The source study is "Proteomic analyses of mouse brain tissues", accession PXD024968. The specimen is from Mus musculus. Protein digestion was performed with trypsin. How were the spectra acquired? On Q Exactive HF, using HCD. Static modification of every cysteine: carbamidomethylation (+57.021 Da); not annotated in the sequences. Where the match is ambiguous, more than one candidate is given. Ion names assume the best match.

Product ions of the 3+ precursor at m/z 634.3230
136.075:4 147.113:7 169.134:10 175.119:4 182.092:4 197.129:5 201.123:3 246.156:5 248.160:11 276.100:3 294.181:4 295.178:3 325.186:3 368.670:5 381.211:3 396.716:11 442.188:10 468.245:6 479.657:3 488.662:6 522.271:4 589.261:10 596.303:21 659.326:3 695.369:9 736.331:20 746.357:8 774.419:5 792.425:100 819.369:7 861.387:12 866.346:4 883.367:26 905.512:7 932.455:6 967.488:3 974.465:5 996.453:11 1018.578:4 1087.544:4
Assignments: y_1 147.113 | internal PV-CO 169.134 | internal PV 197.129 | internal M(ox)Q 276.100 | y_2 294.181 | internal PVGA 325.186 | y_3 381.211 | y_8++ 396.716 | y_4 468.245 | b_5 589.261 | y_6 596.303 | y_7 695.369 | b_6 736.331 | y_8-H2O 774.419 | y_8 792.425 | b_7-CH4SO 819.369 | b_7-NH3 866.346 | b_7 883.367 | y_9 905.512 | b_8-CH4SO 932.455 | b_8 996.453
Top hit: LAM(ox)QEFM(ox)ILPVGASSFK - almost certain
Modified residues: oxidation on M3 and oxidation on M7; Chemical formula: C86H137N19O25S2; Calculated monoisotopic mass: 1899.9474 Da; Mass error: -0.1 ppm; Explained intensity: 74%; Bonds covered: 11 of 16; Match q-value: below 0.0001; Species: Mus musculus; Residues whose order the peaks leave open: L1-E5, G12-A13